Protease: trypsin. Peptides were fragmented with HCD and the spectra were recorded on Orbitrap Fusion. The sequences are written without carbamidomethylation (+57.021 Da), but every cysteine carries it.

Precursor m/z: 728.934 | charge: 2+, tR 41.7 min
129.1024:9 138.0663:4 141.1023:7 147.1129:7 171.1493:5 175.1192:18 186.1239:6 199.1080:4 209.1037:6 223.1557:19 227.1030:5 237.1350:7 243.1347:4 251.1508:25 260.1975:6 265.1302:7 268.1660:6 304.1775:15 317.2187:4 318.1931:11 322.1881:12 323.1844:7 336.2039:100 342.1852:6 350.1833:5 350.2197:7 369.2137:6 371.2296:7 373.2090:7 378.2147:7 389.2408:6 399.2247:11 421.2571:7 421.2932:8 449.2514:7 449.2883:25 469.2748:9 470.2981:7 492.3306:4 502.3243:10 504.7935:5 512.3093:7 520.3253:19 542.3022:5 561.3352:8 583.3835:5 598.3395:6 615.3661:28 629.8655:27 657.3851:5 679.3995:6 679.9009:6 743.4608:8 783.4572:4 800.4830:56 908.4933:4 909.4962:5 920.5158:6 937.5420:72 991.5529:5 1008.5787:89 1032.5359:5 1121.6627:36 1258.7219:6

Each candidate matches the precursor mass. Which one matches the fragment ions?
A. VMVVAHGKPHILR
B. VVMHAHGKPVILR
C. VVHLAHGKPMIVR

Choice C, VVHLAHGKPMIVR. Matching the b and y ions to the spectrum gives 2 for A, 4 for B and 17 for C.

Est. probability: 99%
Fragment assignments:
| m/z | ion |
|---|---|
| 171.1493 | a(2) |
| 175.1192 | y(1) |
| 186.1239 | GK internal |
| 209.1037 | AH internal |
| 223.1557 | HL-CO internal |
| 237.1350 | VH internal |
| 251.1508 | HL internal |
| 318.1931 | b(3)-H2O |
| 322.1881 | HLA internal |
| 323.1844 | HGK internal |
| 336.2039 | b(3) |
| 342.1852 | PMI internal |
| 350.2197 | VHL internal |
| 421.2571 | VHLA internal |
| 421.2932 | a(4) |
| 449.2883 | b(4) |
| 469.2748 | y(8)++ |
| 492.3306 | a(5) |
| 504.7935 | y(9)++ |
| 520.3253 | b(5) |
| 561.3352 | y(10)++ |
| 598.3395 | y(5)-NH3 |
| 615.3661 | y(5) |
| 629.8655 | y(11)++ |
| 657.3851 | b(6) |
| 679.3995 | y(12)++ |
| 679.9009 | y(12)++ M+1 |
| 743.4608 | y(6) |
| 783.4572 | y(7)-NH3 |
| 800.4830 | y(7) |
| 920.5158 | y(8)-NH3 |
| 937.5420 | y(8) |
| 991.5529 | y(9)-NH3 |
| 1008.5787 | y(9) |
| 1121.6627 | y(10) |
| 1258.7219 | y(11) |